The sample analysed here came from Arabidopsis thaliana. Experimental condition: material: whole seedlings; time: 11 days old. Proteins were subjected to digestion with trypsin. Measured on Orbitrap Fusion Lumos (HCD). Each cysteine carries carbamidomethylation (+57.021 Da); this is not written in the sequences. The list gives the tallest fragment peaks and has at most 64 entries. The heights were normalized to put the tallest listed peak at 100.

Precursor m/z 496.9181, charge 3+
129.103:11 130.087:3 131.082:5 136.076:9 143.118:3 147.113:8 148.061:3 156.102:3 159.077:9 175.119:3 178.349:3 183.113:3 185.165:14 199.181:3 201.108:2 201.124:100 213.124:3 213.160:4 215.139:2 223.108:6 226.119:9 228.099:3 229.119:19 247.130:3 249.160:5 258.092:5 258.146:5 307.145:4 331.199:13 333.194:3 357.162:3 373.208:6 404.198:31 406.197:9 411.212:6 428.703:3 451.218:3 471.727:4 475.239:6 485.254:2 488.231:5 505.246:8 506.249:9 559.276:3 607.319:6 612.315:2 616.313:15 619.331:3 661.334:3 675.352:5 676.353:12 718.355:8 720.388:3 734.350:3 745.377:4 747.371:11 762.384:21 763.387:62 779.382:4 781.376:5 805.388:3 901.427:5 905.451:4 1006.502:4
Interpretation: SAVPQMKPGFDPSK
Probability: 60%
Close rivals: something else, 40%
Observed mass: 1487.732 Da
Marked peaks:
147.113 → y1
331.199 → y3
747.371 → y7
1006.502 → y9
616.313 → y11²⁺
411.212 → y11³⁺
159.077 → b2
258.146 → b3
129.103 → y1-H2O
130.087 → y1-NH3
559.276 → y10-NH3²⁺
131.082 → a2